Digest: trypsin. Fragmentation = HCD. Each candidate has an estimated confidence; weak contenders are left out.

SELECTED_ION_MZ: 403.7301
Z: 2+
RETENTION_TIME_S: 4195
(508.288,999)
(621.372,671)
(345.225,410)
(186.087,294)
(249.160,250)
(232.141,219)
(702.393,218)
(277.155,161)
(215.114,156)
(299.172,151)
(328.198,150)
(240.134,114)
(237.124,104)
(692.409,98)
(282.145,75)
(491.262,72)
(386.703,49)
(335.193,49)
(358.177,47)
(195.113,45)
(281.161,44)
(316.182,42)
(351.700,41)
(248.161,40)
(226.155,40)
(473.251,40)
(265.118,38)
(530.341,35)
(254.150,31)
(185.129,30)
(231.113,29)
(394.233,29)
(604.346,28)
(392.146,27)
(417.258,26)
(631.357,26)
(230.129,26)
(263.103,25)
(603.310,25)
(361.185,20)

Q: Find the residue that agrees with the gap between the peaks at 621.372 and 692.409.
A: The residue matching the gap of 71.037 is alanine (A), residue mass 71.037.

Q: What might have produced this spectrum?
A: NALYLGR
Match probability: 99%

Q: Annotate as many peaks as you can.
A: 232.141 = y2, 345.225 = y3, 508.288 = y4, 621.372 = y5, 692.409 = y6, 186.087 = b2, 299.172 = b3, 215.114 = y2-NH3, 328.198 = y3-NH3, 491.262 = y4-NH3, 604.346 = y5-NH3, 281.161 = b3-H2O, 282.145 = b3-NH3, 185.129 = internal-AL, 249.160 = internal-LY-CO, 277.155 = internal-LY